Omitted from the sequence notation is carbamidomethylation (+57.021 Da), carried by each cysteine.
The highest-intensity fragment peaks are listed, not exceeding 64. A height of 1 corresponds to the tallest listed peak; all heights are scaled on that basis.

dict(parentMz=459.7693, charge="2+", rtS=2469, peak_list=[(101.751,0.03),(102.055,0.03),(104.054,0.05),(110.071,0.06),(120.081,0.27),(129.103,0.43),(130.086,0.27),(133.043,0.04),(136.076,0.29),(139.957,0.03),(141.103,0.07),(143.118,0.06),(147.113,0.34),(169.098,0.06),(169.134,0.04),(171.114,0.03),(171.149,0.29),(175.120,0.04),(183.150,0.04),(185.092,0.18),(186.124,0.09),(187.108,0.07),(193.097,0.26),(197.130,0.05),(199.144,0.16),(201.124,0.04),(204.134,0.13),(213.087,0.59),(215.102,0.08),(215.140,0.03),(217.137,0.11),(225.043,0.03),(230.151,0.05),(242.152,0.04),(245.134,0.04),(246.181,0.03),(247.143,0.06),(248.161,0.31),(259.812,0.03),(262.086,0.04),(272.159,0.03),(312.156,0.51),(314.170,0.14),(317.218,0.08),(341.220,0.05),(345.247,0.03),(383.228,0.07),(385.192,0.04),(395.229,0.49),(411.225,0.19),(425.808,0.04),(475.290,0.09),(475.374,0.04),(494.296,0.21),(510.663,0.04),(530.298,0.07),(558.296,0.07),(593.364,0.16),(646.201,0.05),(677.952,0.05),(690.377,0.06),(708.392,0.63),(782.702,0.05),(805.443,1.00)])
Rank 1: IPDVVFTK
Estimated probability: 99%
Could also be: none in contention
PTMs: none; Elemental formula: C44H71N9O12; Matched intensity: 73%; Bond coverage: 7 of 7; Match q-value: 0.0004; Measured neutral mass: 917.524 Da
Fragment ions:
120.081 → F immonium
129.103 → y_1-H2O
130.086 → y_1-NH3
147.113 → y_1
171.149 → int. VV-CO
183.150 → a_2
185.092 → int. PD-CO
187.108 → int. DV-CO
199.144 → int. VV
213.087 → int. PD
215.102 → int. DV
230.151 → y_2-H2O
247.143 → int. VF
248.161 → y_2
312.156 → int. PDV
314.170 → int. DVV
395.229 → y_3
411.225 → int. PDVV
494.296 → y_4
558.296 → int. PDVVF
593.364 → y_5
690.377 → y_6-H2O
708.392 → y_6
805.443 → y_7

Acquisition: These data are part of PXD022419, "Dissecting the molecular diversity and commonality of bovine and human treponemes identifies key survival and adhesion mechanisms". Sample conditions: organism: Treponema pedis; material: cell pellet. Protease for the digest: trypsin. The peptides were measured on Q Exactive.